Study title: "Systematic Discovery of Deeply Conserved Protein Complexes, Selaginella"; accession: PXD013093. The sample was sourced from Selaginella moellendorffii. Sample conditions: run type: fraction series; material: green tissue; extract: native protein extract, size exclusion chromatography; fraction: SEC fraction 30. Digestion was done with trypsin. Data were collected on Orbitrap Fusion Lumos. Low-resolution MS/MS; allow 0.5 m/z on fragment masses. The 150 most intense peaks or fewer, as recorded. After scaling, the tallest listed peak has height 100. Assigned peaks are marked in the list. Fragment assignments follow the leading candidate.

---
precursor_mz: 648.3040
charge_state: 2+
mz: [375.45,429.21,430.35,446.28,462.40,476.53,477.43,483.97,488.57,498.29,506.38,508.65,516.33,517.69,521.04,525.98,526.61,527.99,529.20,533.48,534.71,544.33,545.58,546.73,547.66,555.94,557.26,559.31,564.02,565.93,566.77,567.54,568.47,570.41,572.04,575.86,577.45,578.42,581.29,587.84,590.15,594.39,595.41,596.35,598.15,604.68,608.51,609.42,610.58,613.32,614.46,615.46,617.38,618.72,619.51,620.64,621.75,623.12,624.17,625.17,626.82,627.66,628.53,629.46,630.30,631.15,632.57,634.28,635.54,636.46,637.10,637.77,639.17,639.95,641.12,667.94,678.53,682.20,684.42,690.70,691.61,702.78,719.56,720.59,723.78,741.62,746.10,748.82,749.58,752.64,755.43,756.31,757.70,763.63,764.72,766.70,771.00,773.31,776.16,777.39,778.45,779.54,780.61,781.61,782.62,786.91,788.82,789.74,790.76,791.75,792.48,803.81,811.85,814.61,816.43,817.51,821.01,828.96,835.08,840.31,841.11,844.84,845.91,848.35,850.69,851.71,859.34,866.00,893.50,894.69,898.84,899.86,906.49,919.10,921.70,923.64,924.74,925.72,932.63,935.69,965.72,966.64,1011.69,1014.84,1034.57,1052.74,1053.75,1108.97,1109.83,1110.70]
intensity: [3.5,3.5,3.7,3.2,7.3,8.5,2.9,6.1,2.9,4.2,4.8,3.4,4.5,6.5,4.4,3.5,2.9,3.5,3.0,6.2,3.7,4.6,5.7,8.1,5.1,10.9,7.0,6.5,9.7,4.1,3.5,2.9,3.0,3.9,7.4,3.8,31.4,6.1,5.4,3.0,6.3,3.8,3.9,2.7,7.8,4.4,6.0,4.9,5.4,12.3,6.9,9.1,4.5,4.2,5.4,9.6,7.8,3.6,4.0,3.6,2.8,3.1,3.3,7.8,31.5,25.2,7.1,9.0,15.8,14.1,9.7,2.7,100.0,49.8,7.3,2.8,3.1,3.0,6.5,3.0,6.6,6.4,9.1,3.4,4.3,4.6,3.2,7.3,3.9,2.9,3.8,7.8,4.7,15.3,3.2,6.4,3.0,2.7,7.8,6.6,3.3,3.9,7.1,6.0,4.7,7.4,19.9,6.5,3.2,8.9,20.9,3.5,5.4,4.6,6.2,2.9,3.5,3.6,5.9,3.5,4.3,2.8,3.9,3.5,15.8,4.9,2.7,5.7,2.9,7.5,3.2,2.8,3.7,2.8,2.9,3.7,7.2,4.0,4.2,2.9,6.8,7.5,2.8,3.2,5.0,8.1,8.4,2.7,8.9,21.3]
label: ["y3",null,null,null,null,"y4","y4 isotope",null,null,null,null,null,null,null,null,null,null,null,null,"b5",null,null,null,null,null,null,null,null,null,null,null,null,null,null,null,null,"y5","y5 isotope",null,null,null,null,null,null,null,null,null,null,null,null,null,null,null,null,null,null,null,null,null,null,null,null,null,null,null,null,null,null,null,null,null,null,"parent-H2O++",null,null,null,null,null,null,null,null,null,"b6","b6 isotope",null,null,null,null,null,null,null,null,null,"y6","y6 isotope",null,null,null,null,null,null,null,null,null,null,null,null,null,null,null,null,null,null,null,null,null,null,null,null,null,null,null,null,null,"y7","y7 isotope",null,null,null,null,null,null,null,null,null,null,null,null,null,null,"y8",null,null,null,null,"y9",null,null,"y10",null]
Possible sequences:
#1 WGSDSWTTSLR (99%)
Calculated monoisotopic mass: 1294.5942 Da | Share of listed intensity explained: 22%